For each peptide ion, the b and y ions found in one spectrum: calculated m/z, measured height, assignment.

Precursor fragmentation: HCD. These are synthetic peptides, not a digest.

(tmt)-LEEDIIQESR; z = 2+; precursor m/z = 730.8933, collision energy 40
175.12 [260] y1
262.15 [470] y2
343.25 [160] b1
391.19 [40] y3
472.30 [140] b2
519.25 [60] y4
601.34 [90] b3
632.34 [70] y5
716.37 [999] b4
745.42 [390] y6
829.45 [430] b5
860.45 [100] y7
942.53 [160] b6
989.49 [100] y8
1070.59 [70] b7
1118.53 [120] y9
1199.64 [30] b8

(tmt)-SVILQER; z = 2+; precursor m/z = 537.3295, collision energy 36
175.12 [959] y1
304.16 [60] y2
317.20 [200] b1
416.27 [420] b2
432.22 [60] y3
529.35 [999] b3
545.30 [120] y4
642.44 [599] b4
658.39 [160] y5
757.46 [160] y6
770.50 [310] b5
899.54 [260] b6

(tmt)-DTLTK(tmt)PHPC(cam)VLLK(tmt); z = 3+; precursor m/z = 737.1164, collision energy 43
345.20 [440] b1
376.28 [999] y1
446.24 [350] b2
479.80 [50] y6++
489.36 [539] y2
509.32 [509] b5++
557.85 [80] b6++
559.33 [310] b3
602.44 [470] y3
626.38 [350] b7++
660.38 [270] b4
701.51 [210] y4
754.92 [40] b9++
860.99 [40] b11++
861.54 [210] y5
958.60 [569] y6
1017.63 [110] b5
1095.65 [80] y7
1192.71 [100] y8
1251.75 [60] b7

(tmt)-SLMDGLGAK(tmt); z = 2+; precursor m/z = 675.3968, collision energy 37
317.20 [509] b1
376.28 [290] y1
430.29 [430] b2
447.31 [120] y2
504.33 [470] y3
561.33 [180] b3
674.44 [809] y5
676.35 [999] b4
733.38 [200] b5
789.47 [210] y6
846.46 [180] b6
920.51 [290] y7
974.52 [150] b8

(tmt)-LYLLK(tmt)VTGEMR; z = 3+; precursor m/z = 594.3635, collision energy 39
175.12 [466] y1
306.16 [999] y2
343.25 [316] b1
492.22 [50] y4
506.32 [200] b2
525.30 [50] y7++
545.38 [450] b5++
581.84 [100] y8++
593.27 [117] y5
619.40 [183] b3
638.39 [133] y9++
645.43 [166] b7++
673.94 [200] b8++
692.34 [100] y6
719.92 [316] y10++
732.49 [83] b4
738.47 [816] b9++
803.99 [133] b10++
1049.60 [33] y7

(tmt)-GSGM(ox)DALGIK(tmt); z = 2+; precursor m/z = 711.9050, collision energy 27
287.19 [120] b1
374.22 [130] b2
376.28 [819] y1
431.25 [50] b3
489.36 [130] y2
546.38 [440] y3
578.28 [60] b4
659.47 [170] y4
693.31 [819] b5
730.50 [999] y5
764.34 [90] b6
845.53 [70] y6
877.43 [140] b7
934.45 [80] b8
1047.53 [110] b9

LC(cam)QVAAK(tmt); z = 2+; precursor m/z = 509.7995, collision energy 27
274.12 [400] b2
373.24 [90] y5++
376.28 [350] y1
402.18 [360] b3
447.31 [490] y2
453.26 [120] y6++
501.25 [150] b4
518.35 [999] y3
572.29 [40] b5
617.42 [390] y4
643.32 [30] b6
745.48 [390] y5